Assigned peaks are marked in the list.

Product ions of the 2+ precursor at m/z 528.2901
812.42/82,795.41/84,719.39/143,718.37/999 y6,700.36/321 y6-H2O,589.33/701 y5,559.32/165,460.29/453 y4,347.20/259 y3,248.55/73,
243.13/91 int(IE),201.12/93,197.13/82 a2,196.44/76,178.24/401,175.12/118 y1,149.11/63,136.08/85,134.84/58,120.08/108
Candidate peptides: {"[Gln->pyro-Glu]-QLIEELTAR": "very strong"}
Formula: C46H78N12O16
Calculated mass: 1054.5659 Da
Mass error: -0.2 ppm
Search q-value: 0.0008

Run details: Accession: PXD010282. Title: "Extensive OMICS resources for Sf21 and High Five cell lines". The study's record names Spodoptera frugiperda and Trichoplusia ni. Recorded for this sample: strain: High Five; material: cells; extract: tryptic peptides, high pH reversed-phase prefractionated; method: MaxQuant Andromeda peak list, HCD FTMS. Enzymatic digestion was performed using trypsin. Processing: isotope clusters collapsed and converted to charge 1; other peaks left as measured.